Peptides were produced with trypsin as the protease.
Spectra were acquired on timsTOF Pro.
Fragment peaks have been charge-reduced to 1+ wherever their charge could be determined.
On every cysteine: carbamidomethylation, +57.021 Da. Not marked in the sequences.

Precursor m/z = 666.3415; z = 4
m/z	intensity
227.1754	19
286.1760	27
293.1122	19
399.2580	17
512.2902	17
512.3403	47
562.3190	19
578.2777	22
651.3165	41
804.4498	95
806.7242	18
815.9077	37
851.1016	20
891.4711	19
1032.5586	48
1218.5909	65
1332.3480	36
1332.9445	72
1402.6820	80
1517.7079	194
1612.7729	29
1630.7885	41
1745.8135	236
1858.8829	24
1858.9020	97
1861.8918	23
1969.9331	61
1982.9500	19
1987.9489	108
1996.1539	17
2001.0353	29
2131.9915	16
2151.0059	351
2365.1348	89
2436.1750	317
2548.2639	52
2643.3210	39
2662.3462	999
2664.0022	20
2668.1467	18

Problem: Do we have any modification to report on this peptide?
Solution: Yes. Present: hydroxyisobutyrylation on K4.

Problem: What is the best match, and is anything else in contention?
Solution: ILAK(hib)YEIDLDTSDHAHLEHISR
Confidence: 0.90

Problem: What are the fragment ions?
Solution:
| m/z | ion |
|---|---|
| 227.1754 | b2 |
| 286.1760 | int. AK(hib) |
| 293.1122 | int. YE |
| 399.2580 | int. LAK(hib) |
| 512.2902 | y4 |
| 512.3403 | b4 |
| 562.3190 | int. LAK(hib)Y |
| 578.2777 | int. AK(hib)YE |
| 651.3165 | y11²⁺ |
| 804.4498 | b6 |
| 815.9077 | y14²⁺ |
| 891.4711 | y7 |
| 1032.5586 | b8 |
| 1218.5909 | y20²⁺ |
| 1402.6820 | y12 |
| 1517.7079 | y13 |
| 1612.7729 | y14-H2O |
| 1630.7885 | y14 |
| 1745.8135 | y15 |
| 1858.9020 | y16 |
| 1969.9331 | y17-H2O |
| 1987.9489 | y17 |
| 2151.0059 | y18 |
| 2365.1348 | y19 |
| 2436.1750 | y20 |
| 2662.3462 | precursor |

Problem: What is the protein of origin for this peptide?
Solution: ATP-dependent 6-phosphofructokinase, muscle type (Pfkm, P47857), residues 751 to 772.